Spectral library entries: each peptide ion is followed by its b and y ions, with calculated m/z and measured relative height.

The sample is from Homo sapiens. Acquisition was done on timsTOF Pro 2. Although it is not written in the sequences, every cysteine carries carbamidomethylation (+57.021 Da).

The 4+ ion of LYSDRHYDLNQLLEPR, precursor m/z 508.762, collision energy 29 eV
272.172 618 y2
401.214 876 y3
514.298 999 y4
627.382 721 y5
639.299 639 b10(2+)
703.328 783 b11(2+)
772.374 494 b6
1277.591 587 b10

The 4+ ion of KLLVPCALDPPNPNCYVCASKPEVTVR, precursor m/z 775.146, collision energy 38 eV
375.235 617 y3
414.751 999 y7(2+)
454.339 966 b4
505.789 845 b9(2+)
551.392 422 b5
554.315 609 b10(2+)
573.800 593 y10(2+)
603.346 195 y5
700.399 487 y6
704.866 650 y12(2+)
711.422 341 b6
782.459 520 b7
784.882 999 y13(2+)
828.494 325 y7
841.903 366 y14(2+)
890.429 560 y15(2+)
895.543 503 b8
915.526 390 y8
947.451 560 y16(2+)
986.563 747 y9
995.977 512 y17(2+)
1010.570 901 b9
1044.504 894 y18(2+)
1102.017 634 y19(2+)
1107.623 211 b10
1146.594 284 y10
1318.719 300 b12
1408.725 414 y12
1568.756 398 y13

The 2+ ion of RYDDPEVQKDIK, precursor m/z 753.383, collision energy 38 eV
260.197 451 y2
375.224 326 y3
435.199 407 b3
503.319 271 y4
550.226 999 b4
631.377 206 y5
776.321 337 b6
859.488 152 y7
875.389 722 b7
956.541 749 y8
1003.448 201 b8
1071.568 157 y9
1131.543 500 b9
1246.570 233 b10
1349.658 98 y11

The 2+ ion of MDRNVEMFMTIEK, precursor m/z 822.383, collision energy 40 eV
389.239 708 y3
403.176 999 b3
490.287 840 y4
517.219 311 b4
616.287 278 b5
621.328 450 y5
745.330 397 b6
768.396 410 y6
876.370 344 b7
899.437 271 y7
1023.439 748 b8
1028.479 331 y8
1154.479 331 b9
1255.527 437 b10
1368.611 311 b11
1497.653 496 b12

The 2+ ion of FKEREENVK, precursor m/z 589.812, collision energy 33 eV
246.181 796 y2
360.224 999 y3
405.213 483 b3
489.267 533 y4
774.410 694 y6
819.400 813 b6
903.453 643 y7
933.442 254 b7
1031.548 178 y8
1032.511 787 b8

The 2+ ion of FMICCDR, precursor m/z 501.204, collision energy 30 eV
279.116 593 b2
450.177 494 y3
610.207 598 y4
723.291 662 y5
854.332 999 y6

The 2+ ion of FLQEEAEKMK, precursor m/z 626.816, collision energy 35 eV
261.160 223 b2
278.153 500 y2
389.218 494 b3
406.248 688 y3
518.261 311 b4
535.291 353 y4
606.328 323 y5
647.304 135 b5
735.371 53 y6
847.383 76 b7
864.413 999 y7
975.478 53 b8
992.472 781 y8
1105.556 270 y9

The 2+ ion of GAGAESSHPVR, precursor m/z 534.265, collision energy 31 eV
371.240 448 y3
386.167 999 b5
473.199 66 b6
508.299 566 y4
560.231 309 b7
595.331 610 y5
682.363 903 y6
697.290 588 b8
794.343 316 b9
811.406 617 y7
882.443 551 y8
893.411 301 b10
939.464 323 y9

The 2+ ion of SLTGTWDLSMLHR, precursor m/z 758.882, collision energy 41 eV
312.178 999 y2
359.193 480 b4
425.262 610 y3
460.240 765 b5
556.302 584 y4
643.334 389 y5
756.419 324 y6
761.346 564 b7
871.445 324 y7
1057.525 487 y8
1158.572 117 y9
1215.594 337 y10
1316.642 337 y11
1342.646 467 b12

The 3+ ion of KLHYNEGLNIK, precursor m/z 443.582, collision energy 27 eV
374.240 845 y3
379.245 680 b3
487.324 692 y4
542.309 692 b4
544.280 746 y9(2+)
544.345 911 y5
600.822 999 y10(2+)
656.352 758 b5
673.388 461 y6
787.431 505 y7
842.416 384 b7
950.494 549 y8
955.500 538 b8
1069.542 99 b9

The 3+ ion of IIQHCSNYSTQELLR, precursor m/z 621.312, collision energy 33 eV
329.698 497 y5(2+)
355.234 554 b3
401.287 748 y3
492.293 382 b4
530.330 999 y4
652.324 731 b5
658.388 902 y5
739.356 57 b6
759.436 908 y6
818.381 285 y13(2+)
846.468 885 y7
853.398 651 b7
1009.531 354 y8
1016.462 68 b8
1103.494 451 b9
1123.574 228 y9
1204.542 411 b10
1210.606 51 y10

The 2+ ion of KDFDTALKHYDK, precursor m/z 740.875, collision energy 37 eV
262.140 867 y2
425.203 470 y3
506.225 879 b4
562.262 313 y4
607.272 457 b5
678.309 759 b6
690.357 891 y5
791.393 710 b7
803.441 999 y6
919.488 614 b8
975.526 530 y8
1090.553 842 y9
1237.621 108 y10
1334.638 108 b11
1352.648 722 y11

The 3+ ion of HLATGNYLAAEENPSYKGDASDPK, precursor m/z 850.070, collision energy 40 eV
322.187 317 b3
471.246 688 b9(2+)
582.780 857 y11(2+)
639.802 513 y12(2+)
704.323 486 y13(2+)
977.955 479 y18(2+)
1012.521 196 b10
1095.509 263 b21(2+)
1141.564 74 b11
1149.530 479 y22(2+)
1153.022 999 b22(2+)
1206.072 506 y23(2+)
1384.649 236 b13